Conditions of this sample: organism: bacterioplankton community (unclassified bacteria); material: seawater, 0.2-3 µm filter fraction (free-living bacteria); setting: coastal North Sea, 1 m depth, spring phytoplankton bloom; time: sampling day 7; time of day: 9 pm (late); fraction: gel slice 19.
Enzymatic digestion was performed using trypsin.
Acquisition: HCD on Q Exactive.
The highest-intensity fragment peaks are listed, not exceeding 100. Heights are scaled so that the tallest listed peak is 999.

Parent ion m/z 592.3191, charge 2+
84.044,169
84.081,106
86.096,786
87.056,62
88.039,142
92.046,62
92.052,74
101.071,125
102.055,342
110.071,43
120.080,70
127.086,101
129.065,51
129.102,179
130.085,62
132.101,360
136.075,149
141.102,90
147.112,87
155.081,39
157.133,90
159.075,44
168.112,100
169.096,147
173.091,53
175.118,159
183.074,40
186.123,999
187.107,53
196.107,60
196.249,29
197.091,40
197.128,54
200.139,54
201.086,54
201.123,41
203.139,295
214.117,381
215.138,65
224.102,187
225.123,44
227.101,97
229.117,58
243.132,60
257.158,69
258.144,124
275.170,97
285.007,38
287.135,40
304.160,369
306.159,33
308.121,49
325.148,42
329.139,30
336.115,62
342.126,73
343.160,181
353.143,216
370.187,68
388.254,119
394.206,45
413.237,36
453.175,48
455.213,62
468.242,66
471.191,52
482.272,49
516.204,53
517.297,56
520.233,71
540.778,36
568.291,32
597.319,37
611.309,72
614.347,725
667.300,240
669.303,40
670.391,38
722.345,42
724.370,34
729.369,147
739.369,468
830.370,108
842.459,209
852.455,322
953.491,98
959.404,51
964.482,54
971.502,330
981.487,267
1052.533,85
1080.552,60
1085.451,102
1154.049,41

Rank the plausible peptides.
- KGPQAEQIEAI (99%)

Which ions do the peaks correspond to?
84.044	immonium E-H2O
84.081	immonium K-NH3
86.096	immonium L/I
101.071	immonium Q
102.055	immonium E
132.101	y1
168.112	b2-H2O
169.096	b2-NH3
186.123	b2
203.139	y2
306.159	b6 2+
370.187	b7 2+
394.206	b4-NH3
482.272	b5
611.309	b6
722.345	b7-NH3
739.369	b7
852.455	b8
964.482	b9-NH3
981.487	b9
1052.533	b10

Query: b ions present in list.
b2, b5, b6, b7, b8, b9 and b10.